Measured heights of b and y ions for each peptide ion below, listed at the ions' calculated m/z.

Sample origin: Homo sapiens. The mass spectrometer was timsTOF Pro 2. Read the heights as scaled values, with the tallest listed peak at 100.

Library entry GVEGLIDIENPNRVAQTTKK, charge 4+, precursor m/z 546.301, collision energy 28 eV
949.029	52 <y17++>
926.483	38 <b9>
920.518	58 <y16++>
863.976	79 <y15++>
807.434	67 <y14++>
749.920	62 <y13++>
693.378	90 <y12++>
684.356	64 <b7>
676.399	100 <y6>
628.857	89 <y11++>
605.362	45 <y5>
571.836	87 <y10++>
456.245	39 <b5>

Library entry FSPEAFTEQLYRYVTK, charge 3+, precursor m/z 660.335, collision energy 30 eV
1070.599	4 <y8>
942.541	46 <y7>
916.946	50 <b15++>
916.465	68 <y15++>
872.949	96 <y14++>
829.457	37 <y6>
824.422	45 <y13++>
759.901	37 <y12++>
724.383	100 <y11++>
679.309	27 <b6>
600.325	38 <y9++>
532.240	27 <b5>

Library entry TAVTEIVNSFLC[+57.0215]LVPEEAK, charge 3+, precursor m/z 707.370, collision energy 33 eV
945.471	17 <y8>
828.446	61 <b8>
785.440	73 <y7>
714.403	95 <b7>
672.356	74 <y6>
573.288	26 <y5>
476.235	100 <y4>
373.208	58 <b4>
272.160	82 <b3>

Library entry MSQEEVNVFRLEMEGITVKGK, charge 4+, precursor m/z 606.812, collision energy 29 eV
1139.564	17 <b20++>
1064.472	32 <b9>
1039.551	46 <y18++>
975.030	20 <y17++>
962.534	37 <y9>
917.403	36 <b8>
910.509	23 <y16++>
890.406	52 <b15++>
860.974	42 <y15++>
831.493	55 <y8>
818.335	19 <b7>
803.953	53 <y14++>
797.374	49 <b13++>
754.419	62 <y13++>
731.853	41 <b12++>
704.292	28 <b6>
702.451	38 <y7>
680.884	40 <y12++>
645.429	60 <y6>
610.790	48 <b10++>
605.224	38 <b5>
532.345	100 <y5>
476.181	38 <b4>
431.298	48 <y4>
351.729	59 <y7++>
347.138	33 <b3>
332.229	45 <y3>

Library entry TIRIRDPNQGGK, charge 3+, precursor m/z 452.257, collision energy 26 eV
852.505	30 <b7>
755.452	31 <b6>
640.425	36 <b5>
604.828	52 <b11++>
600.310	46 <y6>
576.318	54 <b10++>
570.815	32 <y10++>
503.257	63 <y5>
492.765	56 <y9++>
483.778	68 <b8++>
378.230	100 <b6++>
371.240	26 <b3>
261.156	51 <y3>

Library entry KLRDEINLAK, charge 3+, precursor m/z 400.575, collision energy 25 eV
982.568	11 <b8>
869.484	42 <b7>
755.441	35 <b6>
687.404	24 <y6>
642.357	32 <b5>
558.361	35 <y5>
536.311	68 <y9++>
513.314	47 <b4>
491.788	82 <b8++>
479.769	84 <y8++>
445.277	43 <y4>
435.246	53 <b7++>
378.224	100 <b6++>
331.234	62 <y3>
321.682	64 <b5++>
242.186	36 <b2>

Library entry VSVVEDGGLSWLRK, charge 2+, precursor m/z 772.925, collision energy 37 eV
1358.743	39 <y12>
1259.674	16 <y11>
1160.606	48 <y10>
1031.563	38 <y9>
916.536	44 <y8>
859.515	56 <y7>
856.441	40 <b9>
802.493	53 <y6>
743.357	100 <b8>
689.409	57 <y5>
629.314	57 <b6>
514.287	59 <b5>

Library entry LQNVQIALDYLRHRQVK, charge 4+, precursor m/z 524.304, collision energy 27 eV
820.473	5 <y13++>
756.444	64 <y12++>
714.404	34 <b12++>
699.902	58 <y11++>
696.404	28 <b6>
664.383	100 <y10++>
607.841	65 <y9++>
583.320	38 <b5>
550.328	80 <y8++>
455.261	35 <b4>
356.193	61 <b3>

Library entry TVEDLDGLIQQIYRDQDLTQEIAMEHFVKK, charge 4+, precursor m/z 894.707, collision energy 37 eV
1509.771	48 <y25++>
1237.606	57 <b21++>
1102.608	6 <y9>
1084.552	77 <b10>
1058.531	63 <b18++>
1044.531	88 <y17++>
989.524	41 <y8>
956.494	76 <b9>
918.487	34 <y7>
844.937	100 <y14++>
843.409	24 <b8>
787.446	30 <y6>
787.424	51 <y13++>
730.325	41 <b7>
680.358	60 <y11++>
673.304	90 <b6>
658.404	40 <y5>
558.277	80 <b5>
521.345	38 <y4>
445.193	66 <b4>
330.166	58 <b3>
275.208	59 <y2>
201.123	84 <b2>

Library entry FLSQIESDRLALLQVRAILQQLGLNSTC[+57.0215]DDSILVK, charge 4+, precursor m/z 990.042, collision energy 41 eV
1384.771	31 <y25++>
1364.673	35 <y12>
1297.245	44 <b23++>
1292.710	41 <y23++>
1251.589	44 <y11>
1212.192	60 <b21++>
1148.163	61 <b20++>
1137.546	49 <y10>
1084.134	73 <b19++>
1050.514	40 <y9>
949.466	96 <y8>
789.435	45 <y7>
711.351	78 <y13++>
687.375	94 <b12++>
682.840	74 <y12++>
630.833	46 <b11++>
595.314	16 <b10++>
559.381	69 <y5>
525.760	100 <y9++>

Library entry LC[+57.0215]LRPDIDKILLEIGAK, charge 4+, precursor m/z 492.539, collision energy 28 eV
983.498	24 <b8>
856.550	79 <y8>
755.387	62 <b6>
743.466	97 <y7>
630.382	100 <y6>
517.298	95 <y5>
388.255	24 <y4>
275.171	59 <y3>